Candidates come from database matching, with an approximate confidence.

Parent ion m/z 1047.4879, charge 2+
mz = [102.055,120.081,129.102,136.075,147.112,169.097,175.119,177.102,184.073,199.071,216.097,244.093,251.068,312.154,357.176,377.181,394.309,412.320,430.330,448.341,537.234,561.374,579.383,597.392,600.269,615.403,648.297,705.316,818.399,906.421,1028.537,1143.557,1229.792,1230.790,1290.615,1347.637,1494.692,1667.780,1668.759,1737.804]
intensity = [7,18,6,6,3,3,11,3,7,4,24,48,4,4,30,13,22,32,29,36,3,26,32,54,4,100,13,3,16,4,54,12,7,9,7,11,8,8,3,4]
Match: (cam)-GELAGDFGFDPLGLGVDSDR
Posterior probability: 75%
Ion assignments: 102.055 (Imm-E), 120.081 (Imm-F), 175.119 (y1), 216.097 (a2), 244.093 (b2), 357.176 (b3), 377.181 (y3), 600.269 (b6), 648.297 (y6), 818.399 (y8), 1028.537 (y10), 1143.557 (y11), 1290.615 (y12), 1347.637 (y13), 1737.804 (y17)

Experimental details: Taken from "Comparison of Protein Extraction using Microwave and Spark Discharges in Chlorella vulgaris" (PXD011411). The sample analysed here came from Chlorella vulgaris. Sample details: material: whole cells; treatment: spark discharge; extract: pellet; time: directly processed. Proteolysis: trypsin. MS2 spectra: HCD, acquired on Q Exactive.